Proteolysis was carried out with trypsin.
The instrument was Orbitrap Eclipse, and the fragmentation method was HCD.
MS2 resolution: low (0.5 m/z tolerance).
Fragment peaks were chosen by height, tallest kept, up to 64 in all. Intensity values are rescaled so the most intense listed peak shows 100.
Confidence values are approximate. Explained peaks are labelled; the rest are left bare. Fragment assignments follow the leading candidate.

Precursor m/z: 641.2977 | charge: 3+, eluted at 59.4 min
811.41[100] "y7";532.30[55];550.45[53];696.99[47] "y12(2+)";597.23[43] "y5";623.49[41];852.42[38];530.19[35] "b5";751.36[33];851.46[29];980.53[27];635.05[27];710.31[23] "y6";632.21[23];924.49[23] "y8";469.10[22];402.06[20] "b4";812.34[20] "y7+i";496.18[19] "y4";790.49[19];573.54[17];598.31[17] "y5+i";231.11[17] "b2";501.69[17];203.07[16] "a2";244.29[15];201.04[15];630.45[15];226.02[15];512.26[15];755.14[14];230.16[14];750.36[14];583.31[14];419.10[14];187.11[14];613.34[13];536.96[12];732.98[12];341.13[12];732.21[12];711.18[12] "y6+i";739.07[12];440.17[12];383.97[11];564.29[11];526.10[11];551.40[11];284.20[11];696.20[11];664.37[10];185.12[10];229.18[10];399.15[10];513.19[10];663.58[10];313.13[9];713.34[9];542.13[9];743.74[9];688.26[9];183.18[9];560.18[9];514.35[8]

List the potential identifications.
1) DDGNQPQDQITITGYEK - very strong

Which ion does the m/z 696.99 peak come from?
The signal at m/z 696.99 is annotated y12(2+): the last 12 residues (PQDQITITGYEK), charge 2+.

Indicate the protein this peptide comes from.
Vigilin (Hdlbp, Q8VDJ3), residues 1092 to 1108.

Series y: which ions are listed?
y4, y5, y6, y7, y8 and y12.

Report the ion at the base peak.
What appears at m/z 811.41 is y7, namely the last 7 residues (TITGYEK), charge 1+.